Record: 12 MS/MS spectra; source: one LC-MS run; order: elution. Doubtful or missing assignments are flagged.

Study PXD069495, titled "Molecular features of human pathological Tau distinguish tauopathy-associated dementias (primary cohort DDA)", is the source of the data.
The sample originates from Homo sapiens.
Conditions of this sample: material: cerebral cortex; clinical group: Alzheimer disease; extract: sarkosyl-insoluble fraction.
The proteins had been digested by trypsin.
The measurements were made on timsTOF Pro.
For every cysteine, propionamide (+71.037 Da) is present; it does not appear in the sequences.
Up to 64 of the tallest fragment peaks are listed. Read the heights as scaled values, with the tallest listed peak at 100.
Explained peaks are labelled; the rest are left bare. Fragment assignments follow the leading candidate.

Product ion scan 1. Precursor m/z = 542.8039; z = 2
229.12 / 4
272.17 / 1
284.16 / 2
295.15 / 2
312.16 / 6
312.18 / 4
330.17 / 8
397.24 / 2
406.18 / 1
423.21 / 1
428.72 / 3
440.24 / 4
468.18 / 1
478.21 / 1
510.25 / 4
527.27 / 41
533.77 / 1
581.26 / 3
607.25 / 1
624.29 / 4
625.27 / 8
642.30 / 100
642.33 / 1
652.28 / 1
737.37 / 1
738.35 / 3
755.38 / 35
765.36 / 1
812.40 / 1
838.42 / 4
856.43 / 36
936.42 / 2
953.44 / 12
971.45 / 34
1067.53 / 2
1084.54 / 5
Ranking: no peptide assigned

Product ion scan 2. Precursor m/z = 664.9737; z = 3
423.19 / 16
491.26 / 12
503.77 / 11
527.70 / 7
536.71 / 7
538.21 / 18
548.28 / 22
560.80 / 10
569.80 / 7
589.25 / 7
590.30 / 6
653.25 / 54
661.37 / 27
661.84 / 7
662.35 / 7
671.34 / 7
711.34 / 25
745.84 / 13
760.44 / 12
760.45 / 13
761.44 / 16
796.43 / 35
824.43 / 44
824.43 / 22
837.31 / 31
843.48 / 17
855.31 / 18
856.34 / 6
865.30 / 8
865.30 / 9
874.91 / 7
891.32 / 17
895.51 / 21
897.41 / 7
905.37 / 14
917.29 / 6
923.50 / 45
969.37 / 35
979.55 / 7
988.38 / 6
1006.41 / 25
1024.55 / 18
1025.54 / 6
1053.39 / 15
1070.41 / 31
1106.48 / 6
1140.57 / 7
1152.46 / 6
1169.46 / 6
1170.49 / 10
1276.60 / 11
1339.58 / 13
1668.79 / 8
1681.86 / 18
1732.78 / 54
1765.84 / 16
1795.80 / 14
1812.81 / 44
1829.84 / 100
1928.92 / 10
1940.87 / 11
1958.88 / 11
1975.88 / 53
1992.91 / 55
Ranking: unknown

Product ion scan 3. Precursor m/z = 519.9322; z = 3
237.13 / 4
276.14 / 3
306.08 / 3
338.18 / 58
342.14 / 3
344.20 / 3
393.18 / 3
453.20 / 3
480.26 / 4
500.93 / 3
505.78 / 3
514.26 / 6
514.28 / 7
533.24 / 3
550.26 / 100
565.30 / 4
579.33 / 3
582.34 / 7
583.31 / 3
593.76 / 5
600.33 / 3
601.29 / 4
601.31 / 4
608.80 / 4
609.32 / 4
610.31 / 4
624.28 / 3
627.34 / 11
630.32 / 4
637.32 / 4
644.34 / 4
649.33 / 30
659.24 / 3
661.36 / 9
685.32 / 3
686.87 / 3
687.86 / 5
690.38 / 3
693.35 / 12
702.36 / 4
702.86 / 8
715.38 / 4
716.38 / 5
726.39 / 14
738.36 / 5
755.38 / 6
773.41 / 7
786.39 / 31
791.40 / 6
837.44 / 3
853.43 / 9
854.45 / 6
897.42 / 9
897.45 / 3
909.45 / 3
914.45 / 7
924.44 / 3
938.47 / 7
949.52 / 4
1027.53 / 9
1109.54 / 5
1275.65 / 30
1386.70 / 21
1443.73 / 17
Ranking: none found

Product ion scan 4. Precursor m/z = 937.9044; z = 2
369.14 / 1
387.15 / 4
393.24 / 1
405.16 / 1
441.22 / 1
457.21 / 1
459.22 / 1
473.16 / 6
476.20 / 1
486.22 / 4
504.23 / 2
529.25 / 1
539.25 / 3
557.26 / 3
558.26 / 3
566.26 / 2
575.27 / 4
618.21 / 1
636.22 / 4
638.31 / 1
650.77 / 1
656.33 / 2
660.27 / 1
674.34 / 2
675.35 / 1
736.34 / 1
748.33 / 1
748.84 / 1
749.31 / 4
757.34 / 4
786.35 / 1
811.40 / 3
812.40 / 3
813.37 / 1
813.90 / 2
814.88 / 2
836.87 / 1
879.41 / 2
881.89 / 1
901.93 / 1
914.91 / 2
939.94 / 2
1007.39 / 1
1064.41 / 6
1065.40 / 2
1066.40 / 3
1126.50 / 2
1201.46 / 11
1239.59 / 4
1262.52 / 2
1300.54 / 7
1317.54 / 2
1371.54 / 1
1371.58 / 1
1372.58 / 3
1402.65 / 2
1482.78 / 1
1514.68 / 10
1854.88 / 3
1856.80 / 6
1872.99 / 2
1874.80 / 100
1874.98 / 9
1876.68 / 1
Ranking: none found

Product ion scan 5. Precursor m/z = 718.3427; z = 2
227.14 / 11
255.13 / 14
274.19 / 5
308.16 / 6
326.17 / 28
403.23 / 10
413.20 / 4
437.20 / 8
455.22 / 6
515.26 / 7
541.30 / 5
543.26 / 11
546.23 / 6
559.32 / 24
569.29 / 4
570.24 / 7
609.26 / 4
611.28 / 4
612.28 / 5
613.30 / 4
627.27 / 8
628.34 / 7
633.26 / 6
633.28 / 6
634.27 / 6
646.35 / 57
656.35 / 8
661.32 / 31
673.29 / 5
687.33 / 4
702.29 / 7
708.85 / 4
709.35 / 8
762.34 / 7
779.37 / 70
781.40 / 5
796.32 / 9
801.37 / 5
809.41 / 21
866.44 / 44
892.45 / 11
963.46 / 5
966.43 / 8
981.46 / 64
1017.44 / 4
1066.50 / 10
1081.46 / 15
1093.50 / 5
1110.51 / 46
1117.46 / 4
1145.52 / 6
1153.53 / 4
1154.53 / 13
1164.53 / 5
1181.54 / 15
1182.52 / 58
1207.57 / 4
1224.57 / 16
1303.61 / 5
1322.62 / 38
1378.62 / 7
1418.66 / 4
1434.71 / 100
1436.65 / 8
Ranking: none found

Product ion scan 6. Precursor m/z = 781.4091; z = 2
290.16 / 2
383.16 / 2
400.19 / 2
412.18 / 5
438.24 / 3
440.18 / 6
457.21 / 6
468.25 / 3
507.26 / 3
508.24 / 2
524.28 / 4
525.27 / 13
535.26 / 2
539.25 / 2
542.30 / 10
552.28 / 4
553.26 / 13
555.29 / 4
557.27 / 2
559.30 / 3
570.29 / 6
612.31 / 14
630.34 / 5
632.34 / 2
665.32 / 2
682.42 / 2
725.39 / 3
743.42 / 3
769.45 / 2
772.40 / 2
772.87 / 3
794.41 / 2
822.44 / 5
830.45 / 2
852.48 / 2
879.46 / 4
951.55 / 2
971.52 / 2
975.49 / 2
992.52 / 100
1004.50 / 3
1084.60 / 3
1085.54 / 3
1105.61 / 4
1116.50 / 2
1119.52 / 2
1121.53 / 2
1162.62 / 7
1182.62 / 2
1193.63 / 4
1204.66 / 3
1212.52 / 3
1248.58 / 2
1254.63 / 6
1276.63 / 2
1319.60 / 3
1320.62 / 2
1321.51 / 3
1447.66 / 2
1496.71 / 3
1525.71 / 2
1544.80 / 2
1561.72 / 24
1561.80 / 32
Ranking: none found
Seems to contain ions of: LQAEDCSIACLPR (2+, m/z 780.88): 559.30 y4, 630.34 y5, 743.42 y6, 830.45 y7, 1004.50 y8, 1119.52 y9, 1447.66 y12

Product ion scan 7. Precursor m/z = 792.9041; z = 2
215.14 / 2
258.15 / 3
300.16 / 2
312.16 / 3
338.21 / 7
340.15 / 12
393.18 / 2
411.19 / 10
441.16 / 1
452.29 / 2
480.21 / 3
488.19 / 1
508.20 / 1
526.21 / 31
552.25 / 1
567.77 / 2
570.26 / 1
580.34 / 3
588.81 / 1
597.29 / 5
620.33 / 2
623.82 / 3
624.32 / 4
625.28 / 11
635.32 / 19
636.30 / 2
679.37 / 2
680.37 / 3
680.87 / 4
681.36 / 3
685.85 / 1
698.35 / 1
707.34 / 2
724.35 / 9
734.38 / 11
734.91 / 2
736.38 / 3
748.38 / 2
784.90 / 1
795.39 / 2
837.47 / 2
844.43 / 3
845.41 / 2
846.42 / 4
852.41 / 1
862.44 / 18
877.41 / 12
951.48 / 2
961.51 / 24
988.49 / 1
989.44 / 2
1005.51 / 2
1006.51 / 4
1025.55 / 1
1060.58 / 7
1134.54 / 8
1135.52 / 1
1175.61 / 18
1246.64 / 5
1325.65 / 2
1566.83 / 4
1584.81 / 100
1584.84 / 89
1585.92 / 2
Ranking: not identified

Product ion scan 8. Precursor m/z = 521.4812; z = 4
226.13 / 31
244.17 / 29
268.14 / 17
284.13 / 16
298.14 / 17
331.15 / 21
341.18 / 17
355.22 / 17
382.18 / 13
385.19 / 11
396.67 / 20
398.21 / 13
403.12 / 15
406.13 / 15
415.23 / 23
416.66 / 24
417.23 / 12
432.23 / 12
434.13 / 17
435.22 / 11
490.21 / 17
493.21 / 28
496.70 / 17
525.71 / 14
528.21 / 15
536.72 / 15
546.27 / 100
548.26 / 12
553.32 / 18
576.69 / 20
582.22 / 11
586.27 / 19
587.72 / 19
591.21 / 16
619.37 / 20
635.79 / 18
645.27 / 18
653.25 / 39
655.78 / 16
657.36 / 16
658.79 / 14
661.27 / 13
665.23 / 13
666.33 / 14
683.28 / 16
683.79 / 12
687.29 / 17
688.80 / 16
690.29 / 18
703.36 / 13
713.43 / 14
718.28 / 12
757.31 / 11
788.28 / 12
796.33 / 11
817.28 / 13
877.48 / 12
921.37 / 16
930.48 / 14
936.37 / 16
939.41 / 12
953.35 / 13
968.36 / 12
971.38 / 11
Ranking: unknown

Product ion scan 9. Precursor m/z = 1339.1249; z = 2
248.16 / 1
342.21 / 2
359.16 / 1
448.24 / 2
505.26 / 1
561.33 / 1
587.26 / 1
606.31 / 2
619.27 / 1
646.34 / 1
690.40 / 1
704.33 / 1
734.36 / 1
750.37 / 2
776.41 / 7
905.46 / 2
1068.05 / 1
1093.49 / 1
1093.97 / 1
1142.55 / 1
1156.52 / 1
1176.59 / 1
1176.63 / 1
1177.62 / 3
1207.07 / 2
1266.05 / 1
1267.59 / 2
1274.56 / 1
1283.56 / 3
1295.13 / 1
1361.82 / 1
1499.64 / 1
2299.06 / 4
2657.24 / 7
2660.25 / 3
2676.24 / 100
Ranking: no confident match

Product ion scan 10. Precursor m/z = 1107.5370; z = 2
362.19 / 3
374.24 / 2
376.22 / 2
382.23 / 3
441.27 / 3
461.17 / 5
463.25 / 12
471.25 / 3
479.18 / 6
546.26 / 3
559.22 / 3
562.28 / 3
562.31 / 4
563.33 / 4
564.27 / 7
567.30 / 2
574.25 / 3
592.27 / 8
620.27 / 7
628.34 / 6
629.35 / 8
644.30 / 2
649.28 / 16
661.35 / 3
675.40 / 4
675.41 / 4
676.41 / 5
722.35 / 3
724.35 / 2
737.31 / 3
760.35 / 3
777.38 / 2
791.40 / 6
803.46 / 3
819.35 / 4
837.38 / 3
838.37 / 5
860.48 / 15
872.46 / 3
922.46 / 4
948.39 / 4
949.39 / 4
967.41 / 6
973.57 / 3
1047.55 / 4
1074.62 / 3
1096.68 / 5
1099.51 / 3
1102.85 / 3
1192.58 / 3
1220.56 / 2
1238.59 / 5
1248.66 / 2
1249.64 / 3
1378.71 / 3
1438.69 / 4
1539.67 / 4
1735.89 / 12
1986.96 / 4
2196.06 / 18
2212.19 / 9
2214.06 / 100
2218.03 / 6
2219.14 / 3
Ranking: unassigned

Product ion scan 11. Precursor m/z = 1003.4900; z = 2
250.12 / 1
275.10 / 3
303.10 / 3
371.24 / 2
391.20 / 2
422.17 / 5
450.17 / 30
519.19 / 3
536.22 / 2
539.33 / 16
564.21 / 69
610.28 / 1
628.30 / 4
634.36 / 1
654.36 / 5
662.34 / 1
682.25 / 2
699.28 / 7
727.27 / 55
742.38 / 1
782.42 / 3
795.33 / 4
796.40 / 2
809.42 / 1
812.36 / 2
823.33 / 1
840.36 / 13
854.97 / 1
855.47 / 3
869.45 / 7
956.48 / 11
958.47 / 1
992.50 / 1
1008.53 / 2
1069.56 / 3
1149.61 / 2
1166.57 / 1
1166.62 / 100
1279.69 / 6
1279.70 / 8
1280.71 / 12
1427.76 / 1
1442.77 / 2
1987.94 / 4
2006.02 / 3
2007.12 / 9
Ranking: none found

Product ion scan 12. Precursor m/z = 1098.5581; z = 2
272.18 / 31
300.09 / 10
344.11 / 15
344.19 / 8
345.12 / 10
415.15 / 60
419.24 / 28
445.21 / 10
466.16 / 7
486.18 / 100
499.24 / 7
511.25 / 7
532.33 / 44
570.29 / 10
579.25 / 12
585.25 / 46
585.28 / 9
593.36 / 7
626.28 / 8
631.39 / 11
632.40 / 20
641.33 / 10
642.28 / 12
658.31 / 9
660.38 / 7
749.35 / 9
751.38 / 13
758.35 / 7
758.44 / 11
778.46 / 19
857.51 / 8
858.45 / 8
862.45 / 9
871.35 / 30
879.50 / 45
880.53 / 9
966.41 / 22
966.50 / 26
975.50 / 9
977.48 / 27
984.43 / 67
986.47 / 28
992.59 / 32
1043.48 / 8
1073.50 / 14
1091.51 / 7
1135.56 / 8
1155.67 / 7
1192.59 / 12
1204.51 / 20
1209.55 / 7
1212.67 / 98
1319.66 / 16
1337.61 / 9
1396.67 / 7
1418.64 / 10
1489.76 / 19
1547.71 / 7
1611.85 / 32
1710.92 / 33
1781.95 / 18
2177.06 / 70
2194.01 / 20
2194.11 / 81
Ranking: no reliable match